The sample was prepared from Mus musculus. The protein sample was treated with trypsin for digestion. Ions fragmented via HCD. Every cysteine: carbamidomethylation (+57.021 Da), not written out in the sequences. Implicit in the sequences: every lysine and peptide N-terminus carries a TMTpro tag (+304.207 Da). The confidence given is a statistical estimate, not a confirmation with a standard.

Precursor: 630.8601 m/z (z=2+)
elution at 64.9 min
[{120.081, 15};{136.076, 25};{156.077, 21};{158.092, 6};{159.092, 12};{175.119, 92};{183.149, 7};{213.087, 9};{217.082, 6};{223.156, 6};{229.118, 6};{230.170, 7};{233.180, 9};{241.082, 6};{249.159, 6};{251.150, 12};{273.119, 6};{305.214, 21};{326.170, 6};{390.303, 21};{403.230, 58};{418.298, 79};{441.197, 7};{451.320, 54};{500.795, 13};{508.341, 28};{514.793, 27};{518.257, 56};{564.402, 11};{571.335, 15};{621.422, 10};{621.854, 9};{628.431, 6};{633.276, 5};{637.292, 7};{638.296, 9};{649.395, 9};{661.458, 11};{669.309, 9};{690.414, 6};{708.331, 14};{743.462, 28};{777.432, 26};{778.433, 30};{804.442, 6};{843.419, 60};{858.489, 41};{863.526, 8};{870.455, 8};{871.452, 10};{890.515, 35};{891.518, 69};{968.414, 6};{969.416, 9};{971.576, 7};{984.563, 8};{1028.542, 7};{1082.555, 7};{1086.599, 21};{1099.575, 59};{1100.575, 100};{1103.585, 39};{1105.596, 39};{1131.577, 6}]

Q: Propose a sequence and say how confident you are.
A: LPLDDLDR (confidence 99%)

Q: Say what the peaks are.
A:
  158.09 y1-17
  175.12 y1
  273.12 y2-17
  305.21 tag ion
  326.17 int(PLD)
  390.30 a1
  403.23 y3
  418.30 b1
  441.20 int(PLDD)
  518.26 y4
  621.85 parent-18^2
  628.43 b3
  669.31 int(PLDDLD)
  743.46 b4
  843.42 y7
  858.49 b5
  971.58 b6
  1086.60 b7